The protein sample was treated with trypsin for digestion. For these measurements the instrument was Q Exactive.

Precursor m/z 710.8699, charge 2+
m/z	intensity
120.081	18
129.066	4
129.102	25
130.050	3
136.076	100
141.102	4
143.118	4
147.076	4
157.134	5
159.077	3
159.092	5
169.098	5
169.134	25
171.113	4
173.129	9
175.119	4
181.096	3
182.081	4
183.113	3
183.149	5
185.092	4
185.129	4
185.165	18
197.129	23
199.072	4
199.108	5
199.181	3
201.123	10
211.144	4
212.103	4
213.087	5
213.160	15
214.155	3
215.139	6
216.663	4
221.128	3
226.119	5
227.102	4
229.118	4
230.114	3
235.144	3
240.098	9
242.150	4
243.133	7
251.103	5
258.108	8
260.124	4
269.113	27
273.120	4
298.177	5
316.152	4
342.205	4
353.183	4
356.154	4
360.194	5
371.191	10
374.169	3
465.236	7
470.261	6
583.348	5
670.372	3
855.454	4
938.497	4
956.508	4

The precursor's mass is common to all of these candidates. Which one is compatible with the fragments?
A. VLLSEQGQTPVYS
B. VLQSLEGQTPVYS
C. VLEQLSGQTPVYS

VLEQLSGQTPVYS, candidate C.

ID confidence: 99%
Peaks accounted for: {"136.076": "imm Y", "269.113": "y2", "185.165": "a2", "213.160": "b2", "371.191": "LEQ internal", "465.236": "y4", "470.261": "b4", "583.348": "b5", "251.103": "y2-H2O", "360.194": "PVY internal", "298.177": "TPV internal", "273.120": "SGQ internal", "353.183": "LEQ-H2O internal", "938.497": "b9-H2O", "342.205": "b3", "956.508": "b9", "855.454": "b8", "374.169": "SGQT internal", "670.372": "b6"}